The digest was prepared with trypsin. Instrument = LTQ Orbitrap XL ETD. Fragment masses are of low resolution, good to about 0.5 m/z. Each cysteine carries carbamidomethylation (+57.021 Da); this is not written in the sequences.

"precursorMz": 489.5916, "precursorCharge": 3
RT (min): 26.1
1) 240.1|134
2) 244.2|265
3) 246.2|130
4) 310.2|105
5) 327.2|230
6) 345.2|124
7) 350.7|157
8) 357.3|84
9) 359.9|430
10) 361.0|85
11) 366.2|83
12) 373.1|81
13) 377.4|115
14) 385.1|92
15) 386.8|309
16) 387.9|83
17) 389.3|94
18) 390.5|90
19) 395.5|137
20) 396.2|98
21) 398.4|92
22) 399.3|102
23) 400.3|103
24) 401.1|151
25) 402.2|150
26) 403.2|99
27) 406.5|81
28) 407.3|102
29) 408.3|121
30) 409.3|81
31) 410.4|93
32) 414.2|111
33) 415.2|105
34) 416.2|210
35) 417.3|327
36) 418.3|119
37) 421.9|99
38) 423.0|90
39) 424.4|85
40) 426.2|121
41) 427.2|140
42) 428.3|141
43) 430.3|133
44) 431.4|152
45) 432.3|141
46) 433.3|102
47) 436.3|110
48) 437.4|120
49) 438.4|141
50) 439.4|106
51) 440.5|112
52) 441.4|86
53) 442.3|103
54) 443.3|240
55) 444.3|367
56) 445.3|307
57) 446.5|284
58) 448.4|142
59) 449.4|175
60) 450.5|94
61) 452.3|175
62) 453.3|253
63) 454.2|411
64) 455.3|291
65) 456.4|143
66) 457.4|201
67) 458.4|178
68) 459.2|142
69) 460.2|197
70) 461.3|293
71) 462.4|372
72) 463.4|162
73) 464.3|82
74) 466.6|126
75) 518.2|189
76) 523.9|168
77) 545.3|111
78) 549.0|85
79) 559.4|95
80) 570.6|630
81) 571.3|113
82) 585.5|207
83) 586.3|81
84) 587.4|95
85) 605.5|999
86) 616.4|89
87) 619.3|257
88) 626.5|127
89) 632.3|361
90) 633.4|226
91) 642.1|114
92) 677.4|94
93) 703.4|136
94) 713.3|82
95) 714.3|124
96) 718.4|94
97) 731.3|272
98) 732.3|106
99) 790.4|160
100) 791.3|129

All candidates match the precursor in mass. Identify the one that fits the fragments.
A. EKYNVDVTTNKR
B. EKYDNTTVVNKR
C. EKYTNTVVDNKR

Selected: A, EKYNVDVTTNKR. The b and y ion matches total 10 for A, 5 for B and 5 for C.

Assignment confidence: 99%
Annotated peaks: y10^2+ 605.5 | y6^2+ 359.9 | y3 or y7^2+ 417.3 | y5 619.3 | y4 or b4-NH3 518.2 | y9^2+ 523.9 | y6 718.4